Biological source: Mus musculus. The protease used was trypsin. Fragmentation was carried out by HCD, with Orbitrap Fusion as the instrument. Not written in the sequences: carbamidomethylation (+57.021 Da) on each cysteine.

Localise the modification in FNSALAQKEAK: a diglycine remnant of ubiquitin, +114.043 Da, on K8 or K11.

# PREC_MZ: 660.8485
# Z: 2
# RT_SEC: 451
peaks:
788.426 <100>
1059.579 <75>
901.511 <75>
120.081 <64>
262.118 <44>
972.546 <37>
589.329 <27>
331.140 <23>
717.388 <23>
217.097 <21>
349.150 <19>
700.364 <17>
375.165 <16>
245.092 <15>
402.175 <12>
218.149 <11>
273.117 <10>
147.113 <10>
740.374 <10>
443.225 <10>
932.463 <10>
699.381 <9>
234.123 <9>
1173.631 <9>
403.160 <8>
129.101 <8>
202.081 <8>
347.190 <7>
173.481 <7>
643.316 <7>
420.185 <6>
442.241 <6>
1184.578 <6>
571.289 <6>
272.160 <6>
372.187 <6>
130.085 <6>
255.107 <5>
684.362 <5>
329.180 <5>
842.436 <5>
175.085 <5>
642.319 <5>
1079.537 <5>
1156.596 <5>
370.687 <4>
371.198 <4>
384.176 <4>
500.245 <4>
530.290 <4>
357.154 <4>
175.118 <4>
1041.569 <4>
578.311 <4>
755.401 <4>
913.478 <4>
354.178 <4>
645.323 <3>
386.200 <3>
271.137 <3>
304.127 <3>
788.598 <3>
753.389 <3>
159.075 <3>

The modification is placed on K8, which gives FNSALAQK(+114.04)EAK. Ion evidence (y1 at 147.113, y2 at 218.149 and y3 at 347.190) fits K8, not K11.

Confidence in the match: 0.99
Annotation: 120.08 = imm F; 129.10 = y1-H2O; 130.09 = y1-NH3; 147.11 = y1; 159.08 = int SA; 202.08 = int NS; 218.15 = y2; 234.12 = a2; 245.09 = b2-NH3; 255.11 = int NSA-H2O; 262.12 = b2; 272.16 = int SAL; 273.12 = int NSA; 329.18 = y3-H2O; 331.14 = b3-H2O; 347.19 = y3; 349.15 = b3; 354.18 = int K(+114.04)E-H2O; 372.19 = int K(+114.04)E; 386.20 = y6-NH3++; 402.18 = b4-H2O; 403.16 = b4-NH3; 420.19 = b4; 442.24 = int AQK(+114.04); 443.23 = int K(+114.04)EA; 500.25 = int QK(+114.04)E; 530.29 = y9++; 578.31 = y10-H2O++; 589.33 = y4; 699.38 = y5-H2O; 700.36 = y5-NH3; 717.39 = y5; 788.43 = y6; 901.51 = y7; 972.55 = y8; 1041.57 = y9-H2O; 1059.58 = y9; 1173.63 = y10